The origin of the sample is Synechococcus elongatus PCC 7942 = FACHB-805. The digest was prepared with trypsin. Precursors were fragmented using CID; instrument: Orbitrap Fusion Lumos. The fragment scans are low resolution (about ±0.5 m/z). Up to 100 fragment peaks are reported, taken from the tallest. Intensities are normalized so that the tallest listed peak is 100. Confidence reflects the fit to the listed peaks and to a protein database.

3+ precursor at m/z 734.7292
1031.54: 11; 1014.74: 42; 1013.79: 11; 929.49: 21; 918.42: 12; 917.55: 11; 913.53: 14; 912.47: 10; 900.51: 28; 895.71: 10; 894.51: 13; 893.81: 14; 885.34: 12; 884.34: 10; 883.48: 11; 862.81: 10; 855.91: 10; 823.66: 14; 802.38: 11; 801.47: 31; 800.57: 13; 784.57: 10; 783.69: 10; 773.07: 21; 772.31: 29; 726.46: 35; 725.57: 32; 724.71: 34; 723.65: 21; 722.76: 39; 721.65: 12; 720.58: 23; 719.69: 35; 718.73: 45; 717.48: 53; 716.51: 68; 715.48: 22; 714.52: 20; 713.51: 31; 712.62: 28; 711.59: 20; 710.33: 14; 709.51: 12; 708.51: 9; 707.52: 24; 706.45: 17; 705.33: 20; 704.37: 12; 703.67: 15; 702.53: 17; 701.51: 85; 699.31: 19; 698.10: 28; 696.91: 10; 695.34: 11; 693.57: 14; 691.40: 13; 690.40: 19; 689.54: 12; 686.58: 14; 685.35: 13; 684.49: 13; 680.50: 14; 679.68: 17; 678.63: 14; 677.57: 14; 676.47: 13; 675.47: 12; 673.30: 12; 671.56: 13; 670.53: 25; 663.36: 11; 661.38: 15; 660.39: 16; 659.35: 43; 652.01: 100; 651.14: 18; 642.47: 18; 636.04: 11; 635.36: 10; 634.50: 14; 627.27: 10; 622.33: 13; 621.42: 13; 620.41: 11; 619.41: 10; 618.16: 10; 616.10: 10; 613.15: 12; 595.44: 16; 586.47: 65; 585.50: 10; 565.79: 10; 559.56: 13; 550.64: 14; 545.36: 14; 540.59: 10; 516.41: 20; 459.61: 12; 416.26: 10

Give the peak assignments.
y3 +QLR 416.26, y4 +E 545.36, y5 +N 659.35, y7 +AA 801.47, y8 +V 900.51, y11++ +SAI 586.47, b5 675.47, b7 +QD 918.42, b8 +I 1031.54, b10++ +SA 595.44, b11++ +I 652.01, b12++ +V 701.51, b18++ 1014.74, y5 M+1 660.39, y7 M+1 802.38

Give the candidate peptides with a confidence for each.
* (tmt)-AVGAM(ox)QDISAIVAANEQLR (prob. 0.99)

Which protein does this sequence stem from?
Diguanylate cyclase/phosphodiesterase with PAS/PAC sensor(S) (Synpcc7942_1716, Q31MH3), residues 662 to 680; number of other genes with the same peptide: 1.